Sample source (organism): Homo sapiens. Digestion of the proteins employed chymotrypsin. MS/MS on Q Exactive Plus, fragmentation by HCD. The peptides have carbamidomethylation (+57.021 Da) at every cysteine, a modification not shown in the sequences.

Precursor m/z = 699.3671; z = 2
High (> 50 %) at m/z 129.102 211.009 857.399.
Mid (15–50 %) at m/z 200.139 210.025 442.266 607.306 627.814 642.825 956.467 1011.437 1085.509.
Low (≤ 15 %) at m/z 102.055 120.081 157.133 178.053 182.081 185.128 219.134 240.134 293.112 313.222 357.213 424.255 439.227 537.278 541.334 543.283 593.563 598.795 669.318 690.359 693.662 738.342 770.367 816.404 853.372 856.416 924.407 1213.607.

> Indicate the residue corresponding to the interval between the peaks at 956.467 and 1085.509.
Spacing 129.042 -> glutamate (E), residue mass 129.043.

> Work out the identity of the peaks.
{"182.081": "y1", "439.227": "y3", "669.318": "y5", "770.367": "y6", "857.399": "y7", "956.467": "y8", "1085.509": "y9", "1213.607": "y10", "607.306": "y10++", "642.825": "y11++", "185.128": "b2", "313.222": "b3", "442.266": "b4", "541.334": "b5", "598.795": "y10-NH3++", "424.255": "b4-H2O", "157.133": "a2", "690.359": "p-H2O++", "200.139": "internal-AK", "357.213": "internal-KEV", "102.055": "immonium E"}

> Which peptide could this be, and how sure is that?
{"IAKEVSTTERTY": "near certain, 99%"}

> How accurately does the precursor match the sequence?
The theoretical value, m/z 699.3672, yields a relative error of -0.1 ppm.

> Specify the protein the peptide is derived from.
FERM, ARHGEF and pleckstrin domain-containing protein 1 (FARP1, Q9Y4F1), residues 544 to 555.

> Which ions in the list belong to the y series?
y1, y3, y5, y6, y7, y8, y9, y10 and y11.